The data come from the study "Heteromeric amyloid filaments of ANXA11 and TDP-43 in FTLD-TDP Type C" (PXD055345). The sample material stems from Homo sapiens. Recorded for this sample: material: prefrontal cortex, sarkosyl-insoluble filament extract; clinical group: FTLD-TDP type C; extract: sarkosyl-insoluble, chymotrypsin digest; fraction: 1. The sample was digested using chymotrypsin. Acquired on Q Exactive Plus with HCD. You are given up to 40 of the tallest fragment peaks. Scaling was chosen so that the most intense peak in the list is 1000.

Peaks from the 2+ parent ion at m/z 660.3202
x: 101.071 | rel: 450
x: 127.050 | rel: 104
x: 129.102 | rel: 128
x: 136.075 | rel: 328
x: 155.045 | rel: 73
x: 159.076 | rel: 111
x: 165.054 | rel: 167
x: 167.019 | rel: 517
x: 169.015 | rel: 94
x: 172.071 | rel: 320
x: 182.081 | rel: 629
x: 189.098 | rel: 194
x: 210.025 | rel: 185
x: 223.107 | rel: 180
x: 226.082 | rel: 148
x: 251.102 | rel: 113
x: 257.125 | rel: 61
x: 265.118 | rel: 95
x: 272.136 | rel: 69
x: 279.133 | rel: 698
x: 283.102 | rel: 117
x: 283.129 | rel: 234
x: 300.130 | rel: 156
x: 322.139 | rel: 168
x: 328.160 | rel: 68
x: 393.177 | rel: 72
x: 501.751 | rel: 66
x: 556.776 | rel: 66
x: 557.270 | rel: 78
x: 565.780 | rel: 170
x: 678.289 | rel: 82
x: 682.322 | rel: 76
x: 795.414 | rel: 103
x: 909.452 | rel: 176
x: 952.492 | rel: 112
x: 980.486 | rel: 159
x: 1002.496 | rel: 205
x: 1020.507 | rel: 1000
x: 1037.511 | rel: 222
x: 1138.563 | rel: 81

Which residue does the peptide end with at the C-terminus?
Y (tyrosine).

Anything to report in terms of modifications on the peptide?
Negative.

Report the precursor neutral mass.
Neutral mass: 1318.626 Da; formula: (m/z − 1.00728) × 2.

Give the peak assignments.
101.071 (imm Q), 136.075 (imm Y), 155.045 (b2-NH3), 159.076 (internal GT), 172.071 (b2), 182.081 (y1), 265.118 (y2-H2O), 272.136 (a3), 283.102 (b3-NH3), 283.129 (y2), 300.130 (b3), 322.139 (y3-H2O), 393.177 (y4-H2O), 501.751 (y9-H2O^2), 565.780 (y10-H2O^2), 682.322 (b6), 795.414 (b7), 909.452 (b8), 952.492 (a9), 980.486 (b9), 1002.496 (y9-H2O), 1020.507 (y9), 1037.511 (b10), 1138.563 (b11)

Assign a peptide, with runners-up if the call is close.
GNQPERLNAGTY
Assignment confidence: 0.99

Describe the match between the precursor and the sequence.
theoretical_mz=660.3206; error=-0.6 ppm.